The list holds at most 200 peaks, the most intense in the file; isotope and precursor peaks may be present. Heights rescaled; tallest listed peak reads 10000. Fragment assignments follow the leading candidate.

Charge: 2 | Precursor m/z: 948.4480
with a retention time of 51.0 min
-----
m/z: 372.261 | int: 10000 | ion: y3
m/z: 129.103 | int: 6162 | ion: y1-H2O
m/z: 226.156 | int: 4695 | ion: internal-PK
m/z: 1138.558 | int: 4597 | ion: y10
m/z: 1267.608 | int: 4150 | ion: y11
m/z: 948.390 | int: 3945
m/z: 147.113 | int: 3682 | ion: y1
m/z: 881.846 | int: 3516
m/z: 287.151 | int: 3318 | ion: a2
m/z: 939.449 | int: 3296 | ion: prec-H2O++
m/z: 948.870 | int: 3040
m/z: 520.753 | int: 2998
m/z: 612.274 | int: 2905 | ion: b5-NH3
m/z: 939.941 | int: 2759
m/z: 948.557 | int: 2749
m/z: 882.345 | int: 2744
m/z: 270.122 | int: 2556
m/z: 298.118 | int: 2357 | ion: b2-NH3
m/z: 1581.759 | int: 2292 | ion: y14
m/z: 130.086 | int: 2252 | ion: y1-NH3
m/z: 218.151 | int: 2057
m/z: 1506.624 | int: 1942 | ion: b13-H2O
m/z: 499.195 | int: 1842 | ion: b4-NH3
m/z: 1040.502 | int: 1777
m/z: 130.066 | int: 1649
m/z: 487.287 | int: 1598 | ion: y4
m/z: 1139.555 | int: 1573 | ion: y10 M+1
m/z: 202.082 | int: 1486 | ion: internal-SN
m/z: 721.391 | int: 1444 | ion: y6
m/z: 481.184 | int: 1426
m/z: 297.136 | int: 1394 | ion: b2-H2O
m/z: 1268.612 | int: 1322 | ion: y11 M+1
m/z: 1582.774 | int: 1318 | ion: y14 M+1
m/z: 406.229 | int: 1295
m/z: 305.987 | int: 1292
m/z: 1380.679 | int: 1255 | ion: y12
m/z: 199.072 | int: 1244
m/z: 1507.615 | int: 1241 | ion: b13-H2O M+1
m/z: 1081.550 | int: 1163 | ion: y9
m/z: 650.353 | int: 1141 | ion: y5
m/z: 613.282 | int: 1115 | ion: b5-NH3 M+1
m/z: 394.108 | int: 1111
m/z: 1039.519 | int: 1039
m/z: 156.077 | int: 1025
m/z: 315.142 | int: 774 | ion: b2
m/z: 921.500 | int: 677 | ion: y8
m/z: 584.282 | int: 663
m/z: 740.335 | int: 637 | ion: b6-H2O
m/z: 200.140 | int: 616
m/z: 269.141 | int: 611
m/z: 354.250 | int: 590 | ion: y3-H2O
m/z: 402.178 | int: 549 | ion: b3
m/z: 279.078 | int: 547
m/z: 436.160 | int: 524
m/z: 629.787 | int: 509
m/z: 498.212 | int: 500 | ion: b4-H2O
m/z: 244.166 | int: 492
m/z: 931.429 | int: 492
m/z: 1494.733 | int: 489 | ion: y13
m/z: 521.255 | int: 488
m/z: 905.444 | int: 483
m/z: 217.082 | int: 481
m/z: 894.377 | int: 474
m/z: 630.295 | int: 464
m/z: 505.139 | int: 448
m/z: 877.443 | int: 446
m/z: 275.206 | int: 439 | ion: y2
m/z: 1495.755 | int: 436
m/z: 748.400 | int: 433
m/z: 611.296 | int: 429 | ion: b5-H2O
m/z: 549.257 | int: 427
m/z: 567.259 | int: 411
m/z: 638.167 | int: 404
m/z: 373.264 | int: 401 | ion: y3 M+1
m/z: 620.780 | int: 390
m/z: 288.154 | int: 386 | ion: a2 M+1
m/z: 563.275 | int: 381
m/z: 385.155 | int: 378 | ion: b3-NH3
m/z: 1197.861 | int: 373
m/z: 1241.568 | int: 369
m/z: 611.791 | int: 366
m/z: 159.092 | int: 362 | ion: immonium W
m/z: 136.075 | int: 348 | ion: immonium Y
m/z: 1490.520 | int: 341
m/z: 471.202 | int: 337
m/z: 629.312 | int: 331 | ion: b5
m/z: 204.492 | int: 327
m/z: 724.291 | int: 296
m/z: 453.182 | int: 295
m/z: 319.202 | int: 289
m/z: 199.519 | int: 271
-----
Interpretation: QWSNIEGC(+57.02)SLAYDPKK [99%]
Modified residues: carbamidomethylation on C8 | Theoretical neutral mass: 1894.8883 Da | Precursor error: -3.6 ppm | Protein match: (R)-2-hydroxyisocaproyl-CoA dehydratase beta subunit (hadC, Q5U923) | Position in protein: 284-299 | Neutral mass: 1894.881 Da | Order taken from the database: Q1-W2, S9-L10

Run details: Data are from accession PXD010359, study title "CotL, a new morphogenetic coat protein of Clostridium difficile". Species sampled: Clostridioides difficile 630. Experimental condition: strain: 630; material: spores; extract: total spore proteins, urea 8 M. The proteins underwent trypsin digestion. The instrument in this experiment was Q Exactive HF; ions were fragmented by HCD.